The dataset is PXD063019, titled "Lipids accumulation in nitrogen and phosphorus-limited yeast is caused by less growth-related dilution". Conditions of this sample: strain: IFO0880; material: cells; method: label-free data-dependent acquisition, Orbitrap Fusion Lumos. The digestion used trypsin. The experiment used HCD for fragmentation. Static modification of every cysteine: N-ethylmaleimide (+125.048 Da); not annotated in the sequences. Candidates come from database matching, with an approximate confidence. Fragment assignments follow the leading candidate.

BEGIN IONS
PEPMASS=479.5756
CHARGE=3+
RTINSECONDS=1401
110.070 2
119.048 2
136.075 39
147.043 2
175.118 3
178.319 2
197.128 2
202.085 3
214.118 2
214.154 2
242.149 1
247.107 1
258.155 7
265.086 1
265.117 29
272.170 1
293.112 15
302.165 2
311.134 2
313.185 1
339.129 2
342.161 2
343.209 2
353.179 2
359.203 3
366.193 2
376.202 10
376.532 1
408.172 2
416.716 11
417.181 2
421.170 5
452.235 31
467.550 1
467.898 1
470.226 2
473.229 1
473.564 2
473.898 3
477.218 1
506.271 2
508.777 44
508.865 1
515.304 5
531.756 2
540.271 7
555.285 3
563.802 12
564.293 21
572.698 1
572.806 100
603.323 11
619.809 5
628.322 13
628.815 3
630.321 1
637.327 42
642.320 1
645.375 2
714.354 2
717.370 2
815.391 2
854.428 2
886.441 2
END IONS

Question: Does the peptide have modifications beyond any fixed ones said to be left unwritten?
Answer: None.

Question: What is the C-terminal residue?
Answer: Residue: arginine (R).

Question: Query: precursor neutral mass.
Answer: A neutral mass of 1435.705 Da follows from (m/z − 1.00728) × 3.

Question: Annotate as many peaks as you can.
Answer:
136.075 → imm(Y)
175.118 → y1
214.154 → int(QL-CO)
242.149 → int(QL)
258.155 → y4++
265.117 → a2
293.112 → b2
313.185 → int(QLA)
359.203 → y3
366.193 → y6++
416.716 → y7++
421.170 → b3
452.235 → y8++
473.898 → parent-NH3+++
508.777 → y9++
515.304 → y4
563.802 → y10-H2O++
564.293 → y10-NH3++
572.806 → y10++
628.322 → y11-H2O++
628.815 → y11-NH3++
637.327 → y11++
714.354 → y6-NH3
815.391 → y7-NH3
886.441 → y8-NH3

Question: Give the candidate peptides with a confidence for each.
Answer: {"YEQLATTDRPSR": 0.99}

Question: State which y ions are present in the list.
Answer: y1, y3, y4, y6, y7, y8, y9, y10 and y11.